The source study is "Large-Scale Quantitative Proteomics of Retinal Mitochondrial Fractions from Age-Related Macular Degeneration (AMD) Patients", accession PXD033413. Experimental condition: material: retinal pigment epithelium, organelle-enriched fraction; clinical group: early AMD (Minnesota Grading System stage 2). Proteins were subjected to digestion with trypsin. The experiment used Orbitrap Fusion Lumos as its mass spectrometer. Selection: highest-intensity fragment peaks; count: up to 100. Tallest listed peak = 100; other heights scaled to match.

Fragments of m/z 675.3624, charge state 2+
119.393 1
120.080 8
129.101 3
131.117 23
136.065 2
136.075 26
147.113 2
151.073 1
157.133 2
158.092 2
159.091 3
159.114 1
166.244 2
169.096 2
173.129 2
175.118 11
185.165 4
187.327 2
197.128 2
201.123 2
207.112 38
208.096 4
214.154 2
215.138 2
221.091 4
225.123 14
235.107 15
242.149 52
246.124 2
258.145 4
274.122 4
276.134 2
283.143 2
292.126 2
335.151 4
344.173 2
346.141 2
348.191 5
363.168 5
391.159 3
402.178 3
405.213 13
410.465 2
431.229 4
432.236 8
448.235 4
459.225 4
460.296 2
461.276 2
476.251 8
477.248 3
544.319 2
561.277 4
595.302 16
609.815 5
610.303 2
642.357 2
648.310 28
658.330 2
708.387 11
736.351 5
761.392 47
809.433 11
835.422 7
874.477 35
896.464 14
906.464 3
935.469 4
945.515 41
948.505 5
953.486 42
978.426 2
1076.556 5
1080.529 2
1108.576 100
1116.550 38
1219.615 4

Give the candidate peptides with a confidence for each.
LQYAIISEAWR, probability 99%

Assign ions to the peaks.
immonium Y (136.075); y1-NH3 (158.092); immonium W (159.091); int IS-CO (173.129); y1 (175.118); int IS (201.123); a2 (214.154); b2-NH3 (225.123); b2 (242.149); int QY (292.126); y2-NH3 (344.173); int YAI (348.191); int QYA (363.168); b3 (405.213); y3 (432.236); b4-NH3 (459.225); int YAII (461.276); b4 (476.251); y4 (561.277); y10-H2O(2+) (609.815); y10-NH3(2+) (610.303); y5 (648.310); y6 (761.392); y7 (874.477); y8 (945.515); y9 (1108.576); y10-NH3 (1219.615)
Apparently also in the isolation window: SFYGSTLFLC(+57.02)R (2+), giving b2 (235.107); y2 (335.151); y3 (448.235); y4 (595.302); y5 (708.387); y6 (809.433); y7 (896.464); y8 (953.486); y9 (1116.550)